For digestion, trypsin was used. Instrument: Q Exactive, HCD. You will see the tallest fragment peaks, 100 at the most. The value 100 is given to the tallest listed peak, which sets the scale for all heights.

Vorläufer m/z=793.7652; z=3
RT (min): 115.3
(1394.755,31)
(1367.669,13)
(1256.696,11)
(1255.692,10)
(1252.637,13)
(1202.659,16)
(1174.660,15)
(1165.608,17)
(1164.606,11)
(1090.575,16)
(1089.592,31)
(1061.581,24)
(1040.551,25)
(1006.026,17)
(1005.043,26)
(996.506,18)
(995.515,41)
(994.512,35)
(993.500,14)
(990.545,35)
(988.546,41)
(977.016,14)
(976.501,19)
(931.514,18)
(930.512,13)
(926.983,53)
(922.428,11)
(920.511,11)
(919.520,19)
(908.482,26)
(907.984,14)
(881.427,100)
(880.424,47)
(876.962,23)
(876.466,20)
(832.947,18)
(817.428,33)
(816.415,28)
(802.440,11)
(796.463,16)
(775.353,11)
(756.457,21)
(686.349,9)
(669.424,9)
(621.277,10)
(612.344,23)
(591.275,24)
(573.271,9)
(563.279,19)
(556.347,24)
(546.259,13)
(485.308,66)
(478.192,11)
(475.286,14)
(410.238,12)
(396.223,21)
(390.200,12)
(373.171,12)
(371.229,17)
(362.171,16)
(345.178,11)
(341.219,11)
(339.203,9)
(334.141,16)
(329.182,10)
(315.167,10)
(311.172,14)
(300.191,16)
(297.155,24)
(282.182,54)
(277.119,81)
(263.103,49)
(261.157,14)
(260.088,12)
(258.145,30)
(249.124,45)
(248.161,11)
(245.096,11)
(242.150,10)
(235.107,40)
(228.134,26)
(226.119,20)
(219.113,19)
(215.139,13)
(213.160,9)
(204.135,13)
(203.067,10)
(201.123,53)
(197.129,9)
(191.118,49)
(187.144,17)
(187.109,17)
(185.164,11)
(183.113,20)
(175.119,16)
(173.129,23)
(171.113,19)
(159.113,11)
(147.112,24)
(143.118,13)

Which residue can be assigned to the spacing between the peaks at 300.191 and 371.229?
The observed gap, 71.038, agrees with the residue mass of alanine (A), 71.037.

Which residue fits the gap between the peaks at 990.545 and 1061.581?
The gap amounts to 71.036; the matching residue is alanine (A) at residue mass 71.037.

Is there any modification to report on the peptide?
Reportable modification: yes; carbamidomethylation on H16.

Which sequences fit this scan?
ISVAGVTSGNVGYLAH[+57.0215]AIHQVTK - fairly confident, 90%

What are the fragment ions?
ion	m/z
y1	147.112
a2	173.129
b2-H2O	183.113
b2	201.123
internal VAG	228.134
y2	248.161
internal SVA	258.145
b3-H2O	282.182
b3	300.191
internal QVT-H2O	311.172
internal SVAG	315.167
internal QVT	329.182
internal GVTS	345.178
b4	371.229
b5-H2O	410.238
y4	475.286
y5	612.344
y7	796.463
y15²⁺	832.947
y16²⁺	876.466
y16²⁺ isotope	876.962
y17²⁺	926.983
y8	990.545
y19-NH3²⁺	996.506
y19²⁺	1005.043
y20²⁺	1040.551
y9	1061.581
y10	1174.660
y12	1394.755